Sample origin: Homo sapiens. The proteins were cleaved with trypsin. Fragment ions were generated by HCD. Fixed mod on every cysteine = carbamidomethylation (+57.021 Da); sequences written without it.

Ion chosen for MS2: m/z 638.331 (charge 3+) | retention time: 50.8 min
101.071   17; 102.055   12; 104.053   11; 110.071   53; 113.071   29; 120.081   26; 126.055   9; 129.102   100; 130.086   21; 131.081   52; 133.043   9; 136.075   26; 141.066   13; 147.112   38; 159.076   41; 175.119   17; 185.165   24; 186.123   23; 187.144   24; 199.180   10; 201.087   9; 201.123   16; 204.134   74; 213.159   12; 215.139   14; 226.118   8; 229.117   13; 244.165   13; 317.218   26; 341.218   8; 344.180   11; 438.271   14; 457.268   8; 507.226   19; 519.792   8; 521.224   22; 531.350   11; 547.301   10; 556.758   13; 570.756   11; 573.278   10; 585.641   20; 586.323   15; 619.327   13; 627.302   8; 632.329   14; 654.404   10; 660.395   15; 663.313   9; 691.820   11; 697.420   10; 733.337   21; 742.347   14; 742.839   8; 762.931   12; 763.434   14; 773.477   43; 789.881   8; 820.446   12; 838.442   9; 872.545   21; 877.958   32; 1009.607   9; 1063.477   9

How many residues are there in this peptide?
Length: 17 residues.

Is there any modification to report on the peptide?
Yes; deamidation on N3.

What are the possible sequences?
GTN(+0.98)DMKQQHVIETLIGK 0.99

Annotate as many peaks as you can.
Q immonium at 101.071, E immonium at 102.055, M immonium at 104.053, H immonium at 110.071, y1-H2O at 129.102, y1-NH3 at 130.086, a2 at 131.081, b2-H2O at 141.066, y1 at 147.112, b2 at 159.076, int VI-CO at 185.165, y2-H2O at 186.123, int TL-CO at 187.144, y2 at 204.134, int VI at 213.159, int TL at 215.139, y3 at 317.218, int IET at 344.180, int IETL at 457.268, b9^2+ at 521.224, y5 at 531.350, y14^3+ at 547.301, b10^2+ at 570.756, y15^3+ at 585.641, y16^3+ at 619.327, b11^2+ at 627.302, prec-H2O^3+ at 632.329, y6 at 660.395, b12^2+ at 691.820, b13-H2O^2+ at 733.337, b13^2+ at 742.347, y13^2+ at 762.931, y13^2+ M+1 at 763.434, y7 at 773.477, b14-H2O^2+ at 789.881, y14^2+ at 820.446, y8 at 872.545, y15^2+ at 877.958, y9 at 1009.607